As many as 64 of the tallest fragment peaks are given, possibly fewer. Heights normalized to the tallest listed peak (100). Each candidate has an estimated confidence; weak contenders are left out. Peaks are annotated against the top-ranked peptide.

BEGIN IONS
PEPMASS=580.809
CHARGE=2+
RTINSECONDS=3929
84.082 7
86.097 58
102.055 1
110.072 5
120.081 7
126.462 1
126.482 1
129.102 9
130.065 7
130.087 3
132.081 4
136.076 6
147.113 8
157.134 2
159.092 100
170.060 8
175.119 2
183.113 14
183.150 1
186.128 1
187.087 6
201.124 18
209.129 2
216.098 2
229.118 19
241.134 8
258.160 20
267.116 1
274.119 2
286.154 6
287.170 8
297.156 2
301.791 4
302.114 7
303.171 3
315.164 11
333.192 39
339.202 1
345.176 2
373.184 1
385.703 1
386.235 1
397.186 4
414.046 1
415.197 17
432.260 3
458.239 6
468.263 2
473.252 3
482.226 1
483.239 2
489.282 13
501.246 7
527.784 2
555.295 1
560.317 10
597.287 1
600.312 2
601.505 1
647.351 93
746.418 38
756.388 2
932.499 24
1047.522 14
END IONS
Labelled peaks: 147.113 y1 +K | 333.192 y2 +W | 432.260 y3 +V | 489.282 y4 +G | 560.317 y5 +A | 647.351 y6 +S | 746.418 y7 +V | 932.499 y8 +W | 1047.522 y9 +D | 229.118 b2 +LD | 415.197 b3 +W | 129.102 y1-18 | 130.087 y1-17 | 458.239 y8-17^2 | 397.186 b3-18 | 201.124 a2 | 216.098 internal SAG | 258.160 internal WV-28 | 274.119 internal DW-28 | 286.154 internal WV | 302.114 internal DW | 315.164 internal VSAG | 373.184 internal WVS | 84.082 imm K-17 | 86.097 imm L/I | 159.092 imm W
Assignment: LDWVSAGVWK [99%]
Modifications: none | Elemental formula: C56H81N13O14 | Calculated mass: 1159.6026 Da | Matched intensity: 81% | Cleavages seen: 9 of 9 | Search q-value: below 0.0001 | Order not fixed by the main ion series: none

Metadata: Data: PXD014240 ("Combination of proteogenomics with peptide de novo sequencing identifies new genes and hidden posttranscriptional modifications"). The sample is from Sordaria macrospora. For digestion, trypsin was used.